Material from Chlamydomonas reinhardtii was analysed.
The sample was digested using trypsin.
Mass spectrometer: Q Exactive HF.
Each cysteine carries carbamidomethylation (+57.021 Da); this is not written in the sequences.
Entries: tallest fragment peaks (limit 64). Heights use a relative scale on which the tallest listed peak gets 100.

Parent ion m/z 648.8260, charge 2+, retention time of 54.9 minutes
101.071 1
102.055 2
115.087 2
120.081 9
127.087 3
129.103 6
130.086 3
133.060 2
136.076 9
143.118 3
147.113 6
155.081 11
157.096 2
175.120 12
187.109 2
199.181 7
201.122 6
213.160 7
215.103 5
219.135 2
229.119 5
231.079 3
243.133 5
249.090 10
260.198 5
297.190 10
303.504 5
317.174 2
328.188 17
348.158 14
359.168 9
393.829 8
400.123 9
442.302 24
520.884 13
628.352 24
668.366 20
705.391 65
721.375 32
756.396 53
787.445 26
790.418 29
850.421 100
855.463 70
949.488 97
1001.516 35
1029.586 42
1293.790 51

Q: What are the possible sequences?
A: M(ox)TVVEGWFVGR
How sure: firm, 98%

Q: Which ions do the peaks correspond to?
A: y1 +R (175.12), y6 (721.38), y7 +E (850.42), y8 +V (949.49), b2 +M(ox)T (249.09), b3 +V (348.16), b2-H2O (231.08), internal VVE (328.19), imm E (102.06), imm F (120.08)

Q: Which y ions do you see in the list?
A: y1, y6, y7 and y8.

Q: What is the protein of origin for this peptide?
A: Calcium-transporting ATPase (CHLRE_09g388850v5, A0A2K3DDM4), residues 393 to 403.

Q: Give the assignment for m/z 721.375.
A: Ion y6 is the peak at m/z 721.375: the last 6 residues (GWFVGR), charge 1+.